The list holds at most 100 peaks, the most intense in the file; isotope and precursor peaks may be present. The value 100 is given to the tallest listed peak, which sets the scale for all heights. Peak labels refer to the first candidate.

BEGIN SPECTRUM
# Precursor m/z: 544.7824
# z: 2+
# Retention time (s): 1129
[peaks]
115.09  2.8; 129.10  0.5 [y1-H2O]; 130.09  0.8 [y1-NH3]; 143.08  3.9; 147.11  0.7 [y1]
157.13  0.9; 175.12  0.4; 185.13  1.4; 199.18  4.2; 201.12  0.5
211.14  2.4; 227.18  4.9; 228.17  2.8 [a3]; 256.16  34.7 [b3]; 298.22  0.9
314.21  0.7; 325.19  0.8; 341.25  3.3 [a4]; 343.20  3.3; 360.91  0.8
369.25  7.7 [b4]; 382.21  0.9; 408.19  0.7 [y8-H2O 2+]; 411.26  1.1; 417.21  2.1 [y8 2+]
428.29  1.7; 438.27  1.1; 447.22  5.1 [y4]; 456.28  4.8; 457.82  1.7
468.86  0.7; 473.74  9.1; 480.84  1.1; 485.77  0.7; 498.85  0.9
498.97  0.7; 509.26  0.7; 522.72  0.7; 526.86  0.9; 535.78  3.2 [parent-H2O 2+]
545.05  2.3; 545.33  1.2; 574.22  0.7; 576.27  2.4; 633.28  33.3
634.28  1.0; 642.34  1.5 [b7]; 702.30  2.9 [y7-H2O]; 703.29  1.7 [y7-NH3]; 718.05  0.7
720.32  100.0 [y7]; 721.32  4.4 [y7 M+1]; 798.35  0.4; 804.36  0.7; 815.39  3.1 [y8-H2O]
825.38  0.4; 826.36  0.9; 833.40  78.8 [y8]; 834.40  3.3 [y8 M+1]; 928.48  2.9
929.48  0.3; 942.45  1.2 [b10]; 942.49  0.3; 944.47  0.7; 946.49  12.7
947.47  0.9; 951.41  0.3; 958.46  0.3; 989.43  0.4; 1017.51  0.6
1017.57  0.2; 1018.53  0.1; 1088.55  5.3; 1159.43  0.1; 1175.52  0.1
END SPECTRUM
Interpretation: VVGIESGGNEK, 0.55 / VVGISEGGNEK, 0.20 / VGVIESGGNEK, 0.15

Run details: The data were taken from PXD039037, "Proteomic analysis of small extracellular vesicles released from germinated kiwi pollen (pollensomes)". This sample is of Actinidia chinensis origin. Sample conditions: material: extracellular vesicles from pollen; treatment: germinated pollen; medium: germination medium (10% sucrose, boric acid, calcium nitrate). Digestion of the proteins employed trypsin. The instrument in this experiment was TripleTOF 6600.